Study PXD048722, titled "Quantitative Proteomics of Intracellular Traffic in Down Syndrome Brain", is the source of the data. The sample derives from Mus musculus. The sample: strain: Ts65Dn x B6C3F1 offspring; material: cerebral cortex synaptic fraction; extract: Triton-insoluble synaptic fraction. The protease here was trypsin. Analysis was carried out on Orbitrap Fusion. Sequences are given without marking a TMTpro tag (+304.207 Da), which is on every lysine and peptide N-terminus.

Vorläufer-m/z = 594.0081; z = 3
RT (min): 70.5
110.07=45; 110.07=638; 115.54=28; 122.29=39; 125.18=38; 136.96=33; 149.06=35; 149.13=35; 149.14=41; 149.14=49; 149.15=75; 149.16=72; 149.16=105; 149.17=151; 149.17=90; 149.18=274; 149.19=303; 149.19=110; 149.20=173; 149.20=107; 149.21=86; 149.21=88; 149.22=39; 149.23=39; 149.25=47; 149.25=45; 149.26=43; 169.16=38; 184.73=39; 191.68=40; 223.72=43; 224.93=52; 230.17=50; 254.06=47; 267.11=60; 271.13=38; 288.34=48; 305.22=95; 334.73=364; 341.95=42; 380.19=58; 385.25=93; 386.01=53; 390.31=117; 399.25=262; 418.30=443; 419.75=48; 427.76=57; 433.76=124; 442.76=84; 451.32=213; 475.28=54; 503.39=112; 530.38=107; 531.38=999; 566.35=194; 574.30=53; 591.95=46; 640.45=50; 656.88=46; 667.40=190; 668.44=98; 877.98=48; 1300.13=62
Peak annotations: 451.32 = y(1) +K; 566.35 = y(2) +D; 667.40 = y(3) +T; 418.30 = b(1) +I; 531.38 = b(2) +L; 668.44 = b(3) +H; 334.73 = b(3)^2+; 399.25 = b(4)^2+ +E; 442.76 = b(5)^2+ +S; 433.76 = b(5)-H2O^2+; 390.31 = a(1); 503.39 = a(2); 640.45 = a(3); 267.11 = internal-HE; 380.19 = internal-LHE; 110.07 = imm H; 305.22 = cleaved tag
Putative peptide: ILHESTQTDK
Confidence: almost certain, 99%
Competing matches: none in contention
Mods: only the fixed ones; Calculated mass: 1779.0024 Da; Precursor error: +0.1 ppm; Intensity explained: 55%; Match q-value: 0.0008; Taxon: Mus musculus; Order taken from the database: T6-Q7